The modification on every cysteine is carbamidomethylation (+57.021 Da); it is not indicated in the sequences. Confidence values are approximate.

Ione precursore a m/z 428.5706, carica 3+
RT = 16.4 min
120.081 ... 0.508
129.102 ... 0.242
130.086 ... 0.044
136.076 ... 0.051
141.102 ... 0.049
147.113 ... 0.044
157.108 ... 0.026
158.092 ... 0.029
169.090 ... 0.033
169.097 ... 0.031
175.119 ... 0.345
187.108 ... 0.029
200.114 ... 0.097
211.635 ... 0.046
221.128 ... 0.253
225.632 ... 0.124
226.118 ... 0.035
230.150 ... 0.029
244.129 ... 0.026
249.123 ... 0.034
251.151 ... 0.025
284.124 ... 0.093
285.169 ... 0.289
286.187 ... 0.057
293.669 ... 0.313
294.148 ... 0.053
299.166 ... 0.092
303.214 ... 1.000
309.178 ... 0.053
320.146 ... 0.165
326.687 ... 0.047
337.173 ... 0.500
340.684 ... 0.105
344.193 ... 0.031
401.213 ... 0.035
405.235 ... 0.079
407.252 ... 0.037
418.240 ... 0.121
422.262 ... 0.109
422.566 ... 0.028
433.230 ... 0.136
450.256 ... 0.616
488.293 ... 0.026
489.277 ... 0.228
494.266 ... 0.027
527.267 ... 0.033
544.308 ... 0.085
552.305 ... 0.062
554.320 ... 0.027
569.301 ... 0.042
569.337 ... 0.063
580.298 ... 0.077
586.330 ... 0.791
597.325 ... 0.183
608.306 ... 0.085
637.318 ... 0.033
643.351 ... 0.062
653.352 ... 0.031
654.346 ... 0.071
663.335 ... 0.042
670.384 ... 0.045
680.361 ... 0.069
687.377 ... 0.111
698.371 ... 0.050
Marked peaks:
175.119 y1+
303.214 y2+
418.240 y3+
489.277 y4+
586.330 y5+
293.669 y5++
687.377 y6+
344.193 y6++
200.114 b1+
337.173 b2+
169.090 b2++
450.256 b3+
225.632 b3++
597.325 b4+
299.166 b4++
698.371 b5+
157.108 y1-H2O+
158.092 y1-NH3+
286.187 y2-NH3+
401.213 y3-NH3+
569.301 y5-NH3+
320.146 b2-NH3+
433.230 b3-NH3+
580.298 b4-NH3+
680.361 b5-H2O+
340.684 b5-H2O++
309.178 a2+
422.262 a3+
422.566 precursor-H2O+++
141.102 internal-PA-CO
169.097 internal-PA
221.128 internal-FT-CO
244.129 internal-DK
249.123 internal-FT
251.151 internal-HL
284.124 internal-PAD
120.081 imm. F
Peptide call: [+43.0058]-RHLFTPADKR
Certainty: 99%
Modifications: carbamylation on the N-terminus | Theoretical neutral mass: 1282.6895 Da | Error: +0.4 ppm | Bond coverage: 9 of 9 | Protein: Exosome complex exonuclease RRP44 (DIS3, Q9Y2L1) | Residues: 370-379 | Order not shown by the fragments: none

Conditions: The material is from Homo sapiens. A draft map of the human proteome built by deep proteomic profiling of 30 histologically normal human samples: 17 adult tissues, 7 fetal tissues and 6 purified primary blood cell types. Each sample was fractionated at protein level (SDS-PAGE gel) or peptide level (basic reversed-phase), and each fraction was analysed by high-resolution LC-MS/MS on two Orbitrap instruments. Enzyme used for proteolysis: trypsin. Fragmentation was carried out by HCD.